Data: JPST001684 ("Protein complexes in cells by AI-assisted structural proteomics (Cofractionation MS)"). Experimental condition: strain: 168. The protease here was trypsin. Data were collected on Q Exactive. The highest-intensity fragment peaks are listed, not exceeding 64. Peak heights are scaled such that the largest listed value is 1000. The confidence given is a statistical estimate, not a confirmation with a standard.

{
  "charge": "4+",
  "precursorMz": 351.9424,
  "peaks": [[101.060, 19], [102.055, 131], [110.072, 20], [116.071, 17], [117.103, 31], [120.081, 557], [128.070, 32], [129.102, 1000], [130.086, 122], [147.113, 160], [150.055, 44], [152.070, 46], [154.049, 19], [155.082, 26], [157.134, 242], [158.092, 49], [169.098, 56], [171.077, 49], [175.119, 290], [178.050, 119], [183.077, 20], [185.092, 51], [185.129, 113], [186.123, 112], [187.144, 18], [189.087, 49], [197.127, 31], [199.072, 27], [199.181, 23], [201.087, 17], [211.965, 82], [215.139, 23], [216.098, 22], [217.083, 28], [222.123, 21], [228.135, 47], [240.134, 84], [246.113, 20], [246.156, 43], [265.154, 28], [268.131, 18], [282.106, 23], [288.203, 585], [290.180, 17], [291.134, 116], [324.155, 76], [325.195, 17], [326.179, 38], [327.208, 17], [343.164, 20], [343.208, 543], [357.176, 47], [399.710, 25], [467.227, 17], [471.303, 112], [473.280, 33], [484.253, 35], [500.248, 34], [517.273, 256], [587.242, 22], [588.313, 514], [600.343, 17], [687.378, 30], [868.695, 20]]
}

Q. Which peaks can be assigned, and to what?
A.
* 175.12 = y1 +R
* 246.16 = y2 +A
* 343.21 = y3 +P
* 471.30 = y4 +K
* 600.34 = y5 +E
* 687.38 = y6 +S
* 158.09 = y1-17
* 325.20 = y3-18
* 326.18 = y3-17
* 399.71 = y7-18^2
* 102.06 = Imm-E
* 120.08 = Imm-F

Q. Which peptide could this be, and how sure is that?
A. LKEAFESEKPAR
Confidence: firm

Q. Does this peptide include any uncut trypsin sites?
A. Total missed: 1 (after K2).

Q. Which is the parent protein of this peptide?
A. Ribosome-binding ATPase YchF (ychF, P37518), residues 168 to 179.